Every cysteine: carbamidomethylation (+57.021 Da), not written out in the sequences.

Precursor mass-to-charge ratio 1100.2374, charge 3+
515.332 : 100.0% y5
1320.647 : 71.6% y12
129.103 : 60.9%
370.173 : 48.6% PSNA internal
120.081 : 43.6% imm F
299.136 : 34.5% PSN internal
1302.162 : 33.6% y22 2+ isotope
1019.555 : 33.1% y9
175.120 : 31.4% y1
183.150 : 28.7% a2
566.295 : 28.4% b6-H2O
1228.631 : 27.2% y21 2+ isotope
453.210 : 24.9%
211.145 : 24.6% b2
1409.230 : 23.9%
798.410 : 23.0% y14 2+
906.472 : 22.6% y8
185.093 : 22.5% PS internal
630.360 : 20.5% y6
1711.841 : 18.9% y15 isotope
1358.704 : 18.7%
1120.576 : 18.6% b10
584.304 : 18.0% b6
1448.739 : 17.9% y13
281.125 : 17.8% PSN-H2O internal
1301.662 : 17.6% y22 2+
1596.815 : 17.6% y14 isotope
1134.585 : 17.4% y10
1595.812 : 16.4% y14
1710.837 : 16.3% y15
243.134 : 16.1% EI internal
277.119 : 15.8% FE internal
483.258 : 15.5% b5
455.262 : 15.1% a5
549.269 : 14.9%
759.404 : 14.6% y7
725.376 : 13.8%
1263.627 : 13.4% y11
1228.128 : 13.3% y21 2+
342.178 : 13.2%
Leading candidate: IPSNATLFFEIELLDFKGEDLFEDGGIIR (confident)
Modified residues: none; Molecular formula: C153H232N34O47; Share of listed intensity explained: 84%; Cleavages seen: 18 of 28; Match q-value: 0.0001

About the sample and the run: The sample comes from Homo sapiens. Experimental condition: strain: U2OS; material: cells; treatment: MG132 (proteasome inhibitor); dose: 10 µM; time: 4 h; medium: DMEM with 10% fetal bovine serum; extract: diGly (K-ε-GG) antibody enrichment; fraction: pool P1. The protease here was trypsin. The peptide ions were fragmented by HCD; the mass spectrometer was Q Exactive.